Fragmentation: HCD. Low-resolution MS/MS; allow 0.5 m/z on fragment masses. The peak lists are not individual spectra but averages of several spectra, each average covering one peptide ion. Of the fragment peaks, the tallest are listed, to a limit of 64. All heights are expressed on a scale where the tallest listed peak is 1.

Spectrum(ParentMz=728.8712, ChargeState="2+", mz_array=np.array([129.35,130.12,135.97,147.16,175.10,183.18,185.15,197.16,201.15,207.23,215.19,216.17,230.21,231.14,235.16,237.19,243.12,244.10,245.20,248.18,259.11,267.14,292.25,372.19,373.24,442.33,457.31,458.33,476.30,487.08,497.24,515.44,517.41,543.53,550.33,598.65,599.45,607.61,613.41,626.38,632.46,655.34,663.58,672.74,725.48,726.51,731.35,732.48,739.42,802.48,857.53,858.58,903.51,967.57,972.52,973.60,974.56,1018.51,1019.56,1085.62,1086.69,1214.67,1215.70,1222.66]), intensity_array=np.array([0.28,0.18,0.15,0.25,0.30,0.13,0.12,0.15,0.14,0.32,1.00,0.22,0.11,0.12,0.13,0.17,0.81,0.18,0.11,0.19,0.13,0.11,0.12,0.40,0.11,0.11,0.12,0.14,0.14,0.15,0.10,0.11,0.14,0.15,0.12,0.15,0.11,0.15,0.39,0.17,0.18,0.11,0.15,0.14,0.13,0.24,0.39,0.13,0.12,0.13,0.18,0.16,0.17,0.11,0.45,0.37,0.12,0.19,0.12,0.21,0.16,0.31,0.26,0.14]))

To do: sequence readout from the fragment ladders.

Precursor m/z 728.8712, charge 2+, neutral mass 1455.728 Da.

Here is the y series, read from the C-terminus and starting from water plus a proton (19.018):
y1 147.16: +128.14 = K/Q
y2 248.18: +101.02 = T
y4 476.30: +228.12 = maybe D + L/I, or E + V, or M + P, or N + N; order not shown
y5 613.41: +137.11 = H
y6 726.51: +113.10 = L/I
y7 857.53: +131.02 = M
y8 972.52: +114.99 = D
y9 1085.62: +113.10 = L/I
y10 1214.67: +129.05 = E
Whole peptide (MH+) minus the last y ion: 242.07 = maybe E + L/I, or K/Q + N; order not shown

b-ion ladder, read starting at the N-terminus, from a single proton (1.007):
b2 243.12: +242.11 = maybe E + L/I, or K/Q + N; order not shown
b3 372.19: +129.07 = E
b? 731.35: +359.16 = residues not identified by this step

These singly charged ions give only part of the sequence: [gap 242.11]ELDMLH[gap 228.12]T(K/Q). Each L may be isoleucine.

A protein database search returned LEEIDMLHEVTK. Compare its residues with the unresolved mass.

242.11 = LE (calculated 242.127)
228.12 = EV (calculated 228.111)
Total: 1455.728 Da calculated, 1455.728 Da from the precursor.

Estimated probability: 0.99
Labelled peaks: 147.16 = y1; 215.19 = a2; 230.21 = y2-H2O; 231.14 = y2-NH3; 243.12 = b2; 248.18 = y2; 372.19 = b3; 373.24 = b3 13C; 457.31 = a4; 458.33 = y4-H2O; 476.30 = y4; 487.08 = y8^2; 543.53 = y9^2; 613.41 = y5; 726.51 = y6; 731.35 = b6; 732.48 = b6 13C; 857.53 = y7; 972.52 = y8; 1085.62 = y9; 1086.69 = y9 13C; 1214.67 = y10; 1215.70 = y10 13C